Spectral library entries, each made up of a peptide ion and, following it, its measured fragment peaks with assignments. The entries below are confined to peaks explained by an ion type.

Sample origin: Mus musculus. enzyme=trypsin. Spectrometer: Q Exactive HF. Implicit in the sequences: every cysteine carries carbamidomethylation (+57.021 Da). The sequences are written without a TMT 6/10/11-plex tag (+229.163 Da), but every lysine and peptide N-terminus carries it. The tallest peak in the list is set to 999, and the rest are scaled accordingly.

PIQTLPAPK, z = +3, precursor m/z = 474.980
(101.072; 83) (immonium Q)
(141.103; 207) (internal-PA-CO)
(169.098; 100) (internal-PA)
(230.171; 537) (whole tag)
(237.168; 128) (y2++)
(327.224; 30) (b1)
(376.276; 409) (y1)
(412.313; 187) (a2)
(440.308; 501) (b2)
(473.329; 999) (y2)
(540.372; 93) (a3)
(544.366; 106) (y3)
(568.367; 493) (b3)
(641.420; 359) (y4)
(651.404; 230) (b4-H2O)
(669.415; 312) (b4)
(754.502; 26) (y5)
(782.499; 46) (b5)
Reliability: 0.90

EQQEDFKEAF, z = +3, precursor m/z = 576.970
(101.072; 74) (immonium Q)
(102.056; 251) (immonium E)
(120.081; 844) (immonium F)
(166.086; 335) (y1)
(173.092; 42) (internal-EA-CO)
(183.076; 19) (internal-EA-H2O)
(201.087; 22) (internal-EA)
(227.067; 36) (internal-ED-H2O)
(230.170; 999) (whole tag)
(237.124; 65) (y2)
(245.077; 19) (internal-ED)
(331.218; 77) (a1)
(359.213; 272) (b1)
(459.277; 92) (a2)
(459.313; 20) (internal-KE-CO)
(469.261; 41) (b2-H2O)
(487.272; 433) (b2)
(487.309; 111) (internal-KE)
(505.335; 85) (internal-FK)
(558.346; 36) (internal-KEA)
(587.336; 101) (a3)
(598.305; 33) (b3-NH3)
(615.331; 261) (b3)
(620.362; 100) (internal-DFK)
(634.378; 73) (internal-FKE)
(673.360; 20) (b7-H2O++)
(673.855; 20) (b7-NH3++)
(674.359; 21) (b7-NH3++ 13C)
(682.370; 97) (b7++)
(705.414; 21) (y4-H2O)
(716.379; 45) (a4)
(723.427; 61) (y4)
(727.347; 22) (b4-NH3)
(744.375; 68) (b4)
(746.889; 43) (b8++)
(749.405; 99) (internal-EDFK)
(841.389; 23) (b5-H2O)
(842.373; 61) (b5-NH3)
(859.401; 258) (b5)
(870.494; 42) (y5)
(985.520; 25) (y6)
(1006.470; 32) (b6)
Reliability: 0.99